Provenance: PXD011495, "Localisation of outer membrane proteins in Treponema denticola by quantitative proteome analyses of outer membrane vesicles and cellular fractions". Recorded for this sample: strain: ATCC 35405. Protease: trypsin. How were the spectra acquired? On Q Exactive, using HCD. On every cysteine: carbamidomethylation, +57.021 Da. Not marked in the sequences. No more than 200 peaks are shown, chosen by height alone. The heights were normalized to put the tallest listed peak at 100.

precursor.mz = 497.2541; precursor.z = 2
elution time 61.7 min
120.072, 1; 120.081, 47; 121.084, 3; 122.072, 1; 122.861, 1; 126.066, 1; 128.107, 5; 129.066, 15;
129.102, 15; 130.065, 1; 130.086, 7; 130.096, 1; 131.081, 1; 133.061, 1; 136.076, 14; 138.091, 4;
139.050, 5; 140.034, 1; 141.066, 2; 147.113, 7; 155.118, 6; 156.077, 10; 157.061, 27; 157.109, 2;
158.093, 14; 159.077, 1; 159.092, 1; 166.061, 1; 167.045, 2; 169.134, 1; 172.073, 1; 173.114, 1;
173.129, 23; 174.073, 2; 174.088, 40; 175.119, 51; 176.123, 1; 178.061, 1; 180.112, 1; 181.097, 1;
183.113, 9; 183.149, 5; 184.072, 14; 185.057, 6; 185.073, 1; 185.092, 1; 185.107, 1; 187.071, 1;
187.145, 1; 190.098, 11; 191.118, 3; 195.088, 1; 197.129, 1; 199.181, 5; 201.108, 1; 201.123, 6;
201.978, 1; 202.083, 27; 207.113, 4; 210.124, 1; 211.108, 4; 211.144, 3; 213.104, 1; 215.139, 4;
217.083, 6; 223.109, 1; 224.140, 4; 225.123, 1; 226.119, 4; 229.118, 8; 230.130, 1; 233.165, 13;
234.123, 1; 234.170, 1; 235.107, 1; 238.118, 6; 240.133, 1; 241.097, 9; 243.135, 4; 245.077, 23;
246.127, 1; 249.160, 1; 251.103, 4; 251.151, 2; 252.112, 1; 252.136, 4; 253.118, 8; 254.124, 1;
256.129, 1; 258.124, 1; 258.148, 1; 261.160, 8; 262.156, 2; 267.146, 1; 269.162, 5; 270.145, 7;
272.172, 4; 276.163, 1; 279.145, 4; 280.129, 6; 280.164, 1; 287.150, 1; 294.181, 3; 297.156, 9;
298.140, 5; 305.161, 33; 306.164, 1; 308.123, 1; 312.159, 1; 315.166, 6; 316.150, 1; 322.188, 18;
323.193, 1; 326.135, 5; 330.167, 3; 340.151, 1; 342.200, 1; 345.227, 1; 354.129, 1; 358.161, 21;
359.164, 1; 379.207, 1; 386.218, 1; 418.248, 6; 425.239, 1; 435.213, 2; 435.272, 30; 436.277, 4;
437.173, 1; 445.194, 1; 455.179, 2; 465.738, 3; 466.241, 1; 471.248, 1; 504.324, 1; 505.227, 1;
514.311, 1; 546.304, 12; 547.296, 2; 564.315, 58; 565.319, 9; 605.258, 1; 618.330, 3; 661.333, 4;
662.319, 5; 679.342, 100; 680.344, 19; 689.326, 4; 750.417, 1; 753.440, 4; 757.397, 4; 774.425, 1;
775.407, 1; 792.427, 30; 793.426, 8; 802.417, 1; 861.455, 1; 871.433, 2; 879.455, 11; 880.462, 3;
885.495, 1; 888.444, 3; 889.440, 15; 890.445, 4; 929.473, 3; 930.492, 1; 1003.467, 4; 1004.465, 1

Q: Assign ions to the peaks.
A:
120.08 imm. F
121.08 imm. F iso1
157.11 y1-H2O
158.09 y1-NH3
173.13 int(SI-CO)
174.09 a2
175.12 y1
176.12 y1 iso1
183.11 int(SI-H2O)
184.07 b2-H2O
185.06 b2-NH3
201.12 int(SI)
202.08 b2
215.14 int(EI-CO)
217.08 int(DE-CO)
225.12 int(EI-H2O)
229.12 int(ID)
243.14 int(EI)
245.08 int(DE)
297.16 b3-H2O
298.14 b3-NH3
305.16 y2-NH3
306.16 y2-NH3 iso1
315.17 b3
316.15 int(SID)
322.19 y2
323.19 y2 iso1
340.15 int(IDE-H2O)
358.16 int(IDE)
359.16 int(IDE) iso1
418.25 y3-NH3
435.27 y3
436.28 y3 iso1
445.19 int(SIDE)
471.25 int(IDEI)
505.23 int(DEIF)
546.30 y4-H2O
564.32 y4
565.32 y4 iso1
661.33 y5-H2O
662.32 y5-NH3
679.34 y5
680.34 y5 iso1
775.41 y6-NH3
792.43 y6
793.43 y6 iso1
861.46 y7-H2O
879.46 y7
880.46 y7 iso1

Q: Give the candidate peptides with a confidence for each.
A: NSIDEIFR
P(correct): 0.99
Looks chimeric with: IFLIDMNEKNPR (3+), giving b2 261.16, y2 272.17, y3 386.22, y4 514.31, y6 757.40, y8 1003.47